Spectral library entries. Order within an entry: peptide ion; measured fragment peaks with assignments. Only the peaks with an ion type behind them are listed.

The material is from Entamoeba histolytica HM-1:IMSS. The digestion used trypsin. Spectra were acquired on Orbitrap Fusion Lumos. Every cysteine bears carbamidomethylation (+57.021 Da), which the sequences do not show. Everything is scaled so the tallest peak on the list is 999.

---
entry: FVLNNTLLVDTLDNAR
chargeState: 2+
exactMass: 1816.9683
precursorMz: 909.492
mz_values: [175.119, 188.103, 200.139, 216.098, 219.149, 228.134, 229.093, 246.156, 247.144, 312.132, 327.203, 329.182, 330.141, 342.177, 360.199, 360.227, 443.226, 475.226, 672.332, 689.357, 785.412, 804.384, 903.453, 1016.537, 1129.620, 1230.671, 1327.684, 1344.718, 1458.754, 1555.793]
intensity_values: [184, 47, 82, 332, 649, 147, 86, 60, 631, 82, 83, 90, 101, 90, 324, 93, 146, 83, 95, 568, 62, 558, 780, 999, 556, 373, 86, 217, 355, 59]
ann: ["y1", "internal NT-CO", "internal LN-CO", "internal NT", "a2", "internal LN", "internal NN", "y2", "b2", "internal NNT-H2O", "internal VLN", "internal NTL", "internal NNT", "internal LNN", "y3", "b3", "y8-H2O++", "y4", "b6-NH3", "b6", "b7-NH3", "y7", "y8", "y9", "b10", "b11", "y12-NH3", "y12", "y13", "b14-NH3"]
Estimated confidence: 99%

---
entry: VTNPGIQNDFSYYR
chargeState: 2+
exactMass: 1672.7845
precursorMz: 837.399
mz_values: [155.081, 173.129, 175.119, 183.113, 198.087, 201.124, 212.103, 216.098, 242.150, 268.166, 269.125, 297.156, 321.156, 338.183, 396.225, 452.217, 469.242, 501.247, 588.274, 625.296, 671.807, 680.320, 735.347, 828.895, 850.371, 964.415, 1074.460, 1075.444, 1092.473, 1205.558, 1262.581, 1342.605, 1359.632, 1473.680]
intensity_values: [226, 144, 179, 148, 46, 142, 91, 41, 38, 102, 83, 140, 37, 72, 104, 48, 35, 73, 89, 55, 77, 999, 297, 50, 134, 396, 94, 166, 591, 180, 296, 47, 896, 94]
ann: ["internal PG", "a2", "y1", "b2-H2O", "internal TN-H2O", "b2", "internal NP", "internal TN", "internal IQ", "internal PGI", "internal NPG", "b3-H2O", "y2-NH3", "y2", "internal PGIQ", "b5-NH3", "b5", "y3", "y4", "internal PGIQND", "y11-NH3++", "y11++", "y5", "parent-NH3++", "y6", "y7", "y8-H2O", "y8-NH3", "y8", "y9", "y10", "y11-NH3", "y11", "y12"]
Estimated confidence: 99%

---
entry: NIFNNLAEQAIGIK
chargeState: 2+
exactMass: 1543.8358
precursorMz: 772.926
mz_values: [200.139, 228.134, 229.093, 260.196, 262.118, 317.218, 329.146, 342.177, 375.203, 376.161, 400.182, 430.303, 489.244, 501.339, 586.260, 612.374, 629.398, 699.348, 716.375, 758.441, 829.477, 942.562, 1039.573, 1056.609, 1153.617, 1170.648, 1300.685, 1317.715]
intensity_values: [999, 310, 31, 46, 94, 206, 32, 28, 87, 62, 30, 98, 44, 87, 36, 30, 77, 29, 31, 172, 405, 126, 23, 128, 36, 177, 87, 244]
ann: ["a2", "b2", "internal NN", "y2", "internal FN", "y3", "internal AEQ", "internal NNL", "b3", "internal FNN", "internal AEQA", "y4", "b4", "y5", "b5-NH3", "y6-NH3", "y6", "b6-NH3", "b6", "y7", "y8", "y9", "y10-NH3", "y10", "y11-NH3", "y11", "y12-NH3", "y12"]
Estimated confidence: 99%

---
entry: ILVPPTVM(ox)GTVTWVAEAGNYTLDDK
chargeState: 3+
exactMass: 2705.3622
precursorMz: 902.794
mz_values: [199.181, 201.087, 201.123, 227.175, 258.160, 260.139, 262.140, 286.156, 288.134, 300.155, 326.244, 377.167, 395.229, 490.251, 542.264, 591.298, 720.463, 754.359, 868.404, 925.425, 996.462, 1025.575, 1107.495, 1124.640, 1125.505, 1179.520, 1191.074, 1196.542, 1207.677, 1225.688, 1295.609, 1411.761, 1481.693]
intensity_values: [384, 129, 43, 999, 66, 55, 201, 44, 96, 50, 247, 199, 74, 171, 77, 227, 54, 138, 109, 588, 394, 44, 54, 60, 284, 45, 64, 607, 97, 139, 163, 60, 46]
ann: ["a2", "internal AE", "internal TV", "b2", "internal WV-CO", "internal TW-CO", "y2", "internal WV", "internal TW", "internal VAE", "b3", "y3", "internal VPPT", "y4", "internal PPTVM(ox)", "y5", "b7", "y6", "y7", "y8", "y9", "b10", "y10-H2O", "b11", "y10", "y11-NH3", "y22++", "y11", "b12-H2O", "b12", "y12", "b13", "y13"]
Estimated confidence: 99%